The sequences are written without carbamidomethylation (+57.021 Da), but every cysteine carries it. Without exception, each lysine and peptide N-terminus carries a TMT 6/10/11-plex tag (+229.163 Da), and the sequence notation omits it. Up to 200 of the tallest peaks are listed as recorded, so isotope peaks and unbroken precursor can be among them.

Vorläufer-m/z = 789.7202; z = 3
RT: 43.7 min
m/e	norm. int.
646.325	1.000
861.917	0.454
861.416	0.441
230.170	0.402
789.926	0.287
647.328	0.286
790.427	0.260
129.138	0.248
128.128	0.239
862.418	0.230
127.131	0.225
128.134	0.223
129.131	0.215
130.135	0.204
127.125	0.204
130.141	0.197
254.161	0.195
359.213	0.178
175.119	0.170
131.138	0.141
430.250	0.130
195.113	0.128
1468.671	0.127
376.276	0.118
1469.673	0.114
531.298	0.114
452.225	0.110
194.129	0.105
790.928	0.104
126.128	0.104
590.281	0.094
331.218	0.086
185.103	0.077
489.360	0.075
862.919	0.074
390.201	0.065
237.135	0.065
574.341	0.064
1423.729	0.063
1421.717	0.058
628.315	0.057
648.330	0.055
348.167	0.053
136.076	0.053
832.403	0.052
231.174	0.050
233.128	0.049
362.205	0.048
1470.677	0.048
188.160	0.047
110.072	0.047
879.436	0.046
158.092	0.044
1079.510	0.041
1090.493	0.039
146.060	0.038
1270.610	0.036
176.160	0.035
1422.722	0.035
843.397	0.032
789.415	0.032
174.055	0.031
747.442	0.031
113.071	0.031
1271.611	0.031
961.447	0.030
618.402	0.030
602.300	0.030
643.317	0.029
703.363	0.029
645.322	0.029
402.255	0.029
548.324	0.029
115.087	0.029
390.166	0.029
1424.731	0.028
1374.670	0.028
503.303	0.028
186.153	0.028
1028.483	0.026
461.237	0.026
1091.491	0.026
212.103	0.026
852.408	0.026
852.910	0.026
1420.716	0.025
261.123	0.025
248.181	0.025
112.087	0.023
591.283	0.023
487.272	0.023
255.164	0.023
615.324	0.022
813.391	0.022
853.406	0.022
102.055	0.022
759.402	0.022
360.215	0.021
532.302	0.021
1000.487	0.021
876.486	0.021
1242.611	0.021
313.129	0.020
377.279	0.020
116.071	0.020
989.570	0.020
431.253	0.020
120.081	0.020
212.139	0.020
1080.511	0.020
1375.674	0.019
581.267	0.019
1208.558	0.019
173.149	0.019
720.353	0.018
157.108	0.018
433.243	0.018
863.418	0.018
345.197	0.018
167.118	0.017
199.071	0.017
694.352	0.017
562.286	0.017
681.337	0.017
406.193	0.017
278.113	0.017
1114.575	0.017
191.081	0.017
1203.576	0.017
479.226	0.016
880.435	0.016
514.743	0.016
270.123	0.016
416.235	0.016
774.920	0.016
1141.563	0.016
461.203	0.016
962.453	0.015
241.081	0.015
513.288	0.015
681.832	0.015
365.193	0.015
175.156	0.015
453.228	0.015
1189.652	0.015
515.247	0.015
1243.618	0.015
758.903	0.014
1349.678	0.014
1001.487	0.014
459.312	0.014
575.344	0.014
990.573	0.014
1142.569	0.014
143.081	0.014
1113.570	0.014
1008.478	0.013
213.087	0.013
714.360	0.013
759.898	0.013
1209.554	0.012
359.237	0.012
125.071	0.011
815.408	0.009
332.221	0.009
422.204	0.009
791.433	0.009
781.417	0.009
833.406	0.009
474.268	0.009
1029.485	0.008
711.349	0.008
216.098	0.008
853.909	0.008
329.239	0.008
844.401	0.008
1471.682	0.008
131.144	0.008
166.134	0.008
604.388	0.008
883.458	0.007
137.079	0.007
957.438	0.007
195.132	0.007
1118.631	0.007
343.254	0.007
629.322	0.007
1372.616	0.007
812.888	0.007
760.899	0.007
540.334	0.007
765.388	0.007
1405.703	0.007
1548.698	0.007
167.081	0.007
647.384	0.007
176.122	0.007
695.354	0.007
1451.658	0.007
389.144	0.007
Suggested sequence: EATDPRPYEAENAIESW(kyn)R
Match probability: 90%
Modifications: oxidation to kynurenine on W17
Chemical formula: C99[13C]4H156N27[15N]O36
Calculated monoisotopic mass: 2366.1342 Da
Share of listed intensity explained: 66%
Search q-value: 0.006
Protein's organism: Mus musculus
Peak labels: imm. E (102.055) | imm. R-17 (112.087) | reporter (126.128) | reporter (127.125) | reporter (127.131) | reporter (128.128) | reporter (128.134) | reporter (129.131) | reporter (129.138) | reporter (130.135) | reporter (130.141) | reporter (131.138) | reporter (131.144) | imm. Y (136.076) | imm. Y M+1 (137.079) | y1-18 (157.108) | y1-17 (158.092) | y1 (175.119) | y1 M+1 (176.122) | internal DP (213.087) | whole tag (230.170) | whole tag M+1 (231.174) | internal PY-28 (233.128) | internal PR (254.161) | internal PR M+1 (255.164) | internal PY (261.123) | internal SW(kyn) (278.113) | a1 (331.218) | a1 M+1 (332.221) | y2-17 (348.167) | b1 (359.213) | b1 M+1 (360.215) | y2 (365.193) | internal PYE (390.166) | a2 (402.255) | b2 (430.250) | b2 M+1 (431.253) | y3 (452.225) | y3 M+1 (453.228) | internal PYEA (461.203) | a3 (503.303) | b3-18 (513.288) | b3 (531.298) | b3 M+1 (532.302) | y4 (581.267) | b4-18 (628.315) | b4-18 M+1 (629.322) | internal PRPYE (643.317) | b4 (646.325) | b4 M+1 (647.328) | b4 M+2 (648.330) | y5 (694.352) | y5 M+1 (695.354) | internal PRPYEA (714.360) | y6 (765.388) | y13(2+) (812.888) | y14-18(2+) (852.408) | y14-18(2+) M+1 (852.910) | y14-18(2+) M+2 (853.406) | y14-18(2+) M+3 (853.909) | y14(2+) (861.416) | y14(2+) M+1 (861.917) | y14(2+) M+2 (862.418) | y14(2+) M+3 (862.919) | y7 (879.436) | y7 M+1 (880.435) | y8 (1008.478) | y9 (1079.510) | y9 M+1 (1080.511) | y10 (1208.558) | y10 M+1 (1209.554) | y12 (1468.671) | y12 M+1 (1469.673) | y12 M+2 (1470.677) | y12 M+3 (1471.682)

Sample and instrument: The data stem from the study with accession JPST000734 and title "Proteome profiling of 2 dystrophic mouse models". This one is from Mus musculus. Sample details: strain: C57BL/6 background; material: tibialis anterior muscle; health: mixed: healthy and Duchenne muscular dystrophy models; time: 16 weeks of age; multiplexed genotypes: wild type, mdx, mdx52 (3 mice each); fraction: IEF fraction 30. Cleavage enzyme: trypsin. MS2 spectra: HCD, acquired on Q Exactive.